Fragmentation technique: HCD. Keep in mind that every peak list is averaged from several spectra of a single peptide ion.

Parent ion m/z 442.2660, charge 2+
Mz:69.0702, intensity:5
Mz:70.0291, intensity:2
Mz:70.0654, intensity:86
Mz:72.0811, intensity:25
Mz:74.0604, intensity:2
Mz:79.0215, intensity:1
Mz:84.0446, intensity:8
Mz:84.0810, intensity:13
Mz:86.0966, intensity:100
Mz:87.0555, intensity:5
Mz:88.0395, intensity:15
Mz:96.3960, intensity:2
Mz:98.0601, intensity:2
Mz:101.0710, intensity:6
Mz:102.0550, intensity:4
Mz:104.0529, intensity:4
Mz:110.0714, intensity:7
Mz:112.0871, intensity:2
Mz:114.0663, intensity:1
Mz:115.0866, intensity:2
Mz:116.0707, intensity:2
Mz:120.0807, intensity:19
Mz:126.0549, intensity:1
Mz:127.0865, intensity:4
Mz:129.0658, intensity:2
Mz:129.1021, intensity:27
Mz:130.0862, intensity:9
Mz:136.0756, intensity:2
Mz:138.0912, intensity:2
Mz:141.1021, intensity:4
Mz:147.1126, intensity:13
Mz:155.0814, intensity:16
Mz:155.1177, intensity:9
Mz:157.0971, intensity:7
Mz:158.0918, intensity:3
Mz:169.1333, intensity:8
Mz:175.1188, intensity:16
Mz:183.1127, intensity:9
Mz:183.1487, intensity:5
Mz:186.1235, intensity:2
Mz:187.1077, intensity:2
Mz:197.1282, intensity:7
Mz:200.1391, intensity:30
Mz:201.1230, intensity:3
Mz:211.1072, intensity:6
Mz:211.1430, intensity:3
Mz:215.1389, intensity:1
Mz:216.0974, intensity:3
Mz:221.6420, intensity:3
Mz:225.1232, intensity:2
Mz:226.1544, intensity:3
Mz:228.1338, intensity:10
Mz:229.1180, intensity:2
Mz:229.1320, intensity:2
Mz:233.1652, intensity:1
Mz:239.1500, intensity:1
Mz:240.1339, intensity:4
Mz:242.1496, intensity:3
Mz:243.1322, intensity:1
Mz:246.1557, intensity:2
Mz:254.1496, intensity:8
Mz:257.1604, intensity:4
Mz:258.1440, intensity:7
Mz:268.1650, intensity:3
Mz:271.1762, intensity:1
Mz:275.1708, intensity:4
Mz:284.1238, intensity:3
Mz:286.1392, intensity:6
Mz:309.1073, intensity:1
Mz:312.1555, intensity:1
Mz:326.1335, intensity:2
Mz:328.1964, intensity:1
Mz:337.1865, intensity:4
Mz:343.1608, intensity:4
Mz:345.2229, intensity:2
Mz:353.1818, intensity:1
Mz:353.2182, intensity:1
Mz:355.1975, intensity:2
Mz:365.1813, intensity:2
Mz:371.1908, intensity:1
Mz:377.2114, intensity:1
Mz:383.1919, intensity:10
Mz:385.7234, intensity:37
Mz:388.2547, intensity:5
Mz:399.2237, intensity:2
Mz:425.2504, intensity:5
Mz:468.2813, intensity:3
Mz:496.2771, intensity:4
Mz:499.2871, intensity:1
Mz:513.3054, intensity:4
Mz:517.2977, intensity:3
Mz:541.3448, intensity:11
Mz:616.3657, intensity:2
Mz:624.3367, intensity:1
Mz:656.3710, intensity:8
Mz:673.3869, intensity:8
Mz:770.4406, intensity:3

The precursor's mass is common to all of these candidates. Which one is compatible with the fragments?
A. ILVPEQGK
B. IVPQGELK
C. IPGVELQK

The answer is IPGVELQK, option C. Matching the b and y ions to the spectrum gives 3 for A, 4 for B and 11 for C.

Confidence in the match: secure
Explained peaks: 147.1126 [y1], 275.1708 [y2], 388.2547 [y3], 517.2977 [y4], 616.3657 [y5], 673.3869 [y6], 770.4406 [y7], 385.7234 [y7^2+], 211.1430 [b2], 268.1650 [b3], 496.2771 [b5], 129.1021 [y1-H2O], 130.0862 [y1-NH3], 257.1604 [y2-H2O], 258.1440 [y2-NH3], 499.2871 [y4-H2O], 377.2114 [y7-NH3^2+], 183.1487 [a2], 468.2813 [a5], 127.0865 [PG-CO internal], 155.0814 [PG internal], 157.0971 [GV internal], 201.1230 [VE-CO internal], 211.1072 [VE-H2O internal], 215.1389 [EL-CO internal], 225.1232 [EL-H2O internal], 229.1180 [VE internal], 242.1496 [LQ internal], 243.1322 [EL internal], 254.1496 [PGV internal], 286.1392 [GVE internal], 353.1818 [ELQ-H2O internal], 371.1908 [ELQ internal], 383.1919 [PGVE internal], 399.2237 [GVEL internal], 624.3367 [PGVELQ internal], 70.0654 [imm(P)], 72.0811 [imm(V)], 84.0446 [imm(E-H2O)], 84.0810 [imm(K-NH3)], 86.0966 [imm(L/I)], 101.0710 [imm(Q)], 102.0550 [imm(E)]